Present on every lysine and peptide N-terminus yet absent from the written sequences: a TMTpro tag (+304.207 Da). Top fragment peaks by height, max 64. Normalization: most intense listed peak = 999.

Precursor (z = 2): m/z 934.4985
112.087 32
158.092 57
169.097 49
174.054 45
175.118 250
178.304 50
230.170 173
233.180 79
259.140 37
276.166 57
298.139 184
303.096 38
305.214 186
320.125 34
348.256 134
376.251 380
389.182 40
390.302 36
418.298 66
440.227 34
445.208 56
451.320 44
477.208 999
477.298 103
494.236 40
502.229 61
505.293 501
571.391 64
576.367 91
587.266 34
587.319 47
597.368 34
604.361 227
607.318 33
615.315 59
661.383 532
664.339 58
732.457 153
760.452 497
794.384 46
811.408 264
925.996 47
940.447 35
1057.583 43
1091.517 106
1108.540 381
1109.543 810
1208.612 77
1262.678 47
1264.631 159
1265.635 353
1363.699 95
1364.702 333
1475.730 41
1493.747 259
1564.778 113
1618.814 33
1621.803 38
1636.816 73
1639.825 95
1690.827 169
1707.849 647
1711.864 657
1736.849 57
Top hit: AEVGVPAEFGIW[Dioxidation]TR
P(correct): 90%
Other possibilities: n/a
Mods: dioxidation on W12 | Formula: C79[13C]7H131N19[15N]2O25 | Error: +1.3 ppm | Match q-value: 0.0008 | Stretches of unproven order: P6-A7
Interpreted peaks:
ion	m/z
y1	175.118
y2	276.166
y3	494.236
y4	607.318
y5	664.339
y6	811.408
y7	940.447
y9	1108.540
y11	1264.631
y12	1363.699
b1	376.251
b2	505.293
b3	604.361
b4	661.383
b5	760.452
b8	1057.583
y1-NH3	158.092
y2-NH3	259.140
y3-NH3	477.208
y6-NH3	794.384
y9-NH3	1091.517
a1	348.256
a2	477.298
a3	576.367
a5	732.457
internal PA	169.097
internal PAE	298.139
internal W[Dioxidation]T	320.125
internal GIW[Dioxidation]	389.182
internal PAEF	445.208
internal PAEFG	502.229
internal PAEFGI	615.315
immonium R-NH3	112.087
whole tag	305.214

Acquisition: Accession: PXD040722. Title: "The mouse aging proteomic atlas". The sample derives from Mus musculus. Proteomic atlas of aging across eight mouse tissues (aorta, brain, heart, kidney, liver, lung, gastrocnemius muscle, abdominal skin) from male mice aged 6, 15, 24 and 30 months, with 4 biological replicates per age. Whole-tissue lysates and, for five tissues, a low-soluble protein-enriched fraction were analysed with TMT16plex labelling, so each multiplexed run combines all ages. Experimental condition: strain: C57BL/6J; genotype: wild type; mixed in run: ages 6, 15, 24 and 30 months. The protein sample was treated with trypsin for digestion. Tandem mass spectra were obtained on Orbitrap Fusion Lumos.